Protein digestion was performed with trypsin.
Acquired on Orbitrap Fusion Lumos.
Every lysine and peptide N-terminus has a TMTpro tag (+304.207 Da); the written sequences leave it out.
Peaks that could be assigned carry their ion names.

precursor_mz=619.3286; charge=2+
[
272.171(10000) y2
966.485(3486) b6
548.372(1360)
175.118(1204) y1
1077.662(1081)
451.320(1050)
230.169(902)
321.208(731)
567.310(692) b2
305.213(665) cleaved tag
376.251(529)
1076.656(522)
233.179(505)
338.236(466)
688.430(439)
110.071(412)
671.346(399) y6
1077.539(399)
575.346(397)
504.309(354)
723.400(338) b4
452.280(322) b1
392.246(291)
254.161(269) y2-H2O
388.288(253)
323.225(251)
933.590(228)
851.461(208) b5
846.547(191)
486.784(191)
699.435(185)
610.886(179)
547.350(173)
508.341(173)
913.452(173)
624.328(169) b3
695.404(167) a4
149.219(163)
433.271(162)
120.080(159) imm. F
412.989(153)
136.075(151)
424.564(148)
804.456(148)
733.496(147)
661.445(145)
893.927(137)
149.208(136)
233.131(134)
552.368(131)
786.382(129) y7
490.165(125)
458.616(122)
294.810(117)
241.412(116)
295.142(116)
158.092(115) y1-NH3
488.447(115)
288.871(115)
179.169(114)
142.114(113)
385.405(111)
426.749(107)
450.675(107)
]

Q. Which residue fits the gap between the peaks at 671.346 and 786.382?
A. The step is 115.036; aspartate (D) has residue mass 115.027 and matches it.

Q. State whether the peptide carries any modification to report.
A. No, nothing to report.

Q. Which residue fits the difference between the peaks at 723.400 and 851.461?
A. For a gap of 128.061, the match is glutamine (Q), with residue mass 128.059.

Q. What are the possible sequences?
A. FDGVQDPR, firm, 99%

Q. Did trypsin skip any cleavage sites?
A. No.

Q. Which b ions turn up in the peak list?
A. b1, b2, b3, b4, b5 and b6.

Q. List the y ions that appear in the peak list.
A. y1, y2, y6 and y7.

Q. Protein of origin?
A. Membrane-associated progesterone receptor component 1 (Pgrmc1, O55022), residues 81 to 88.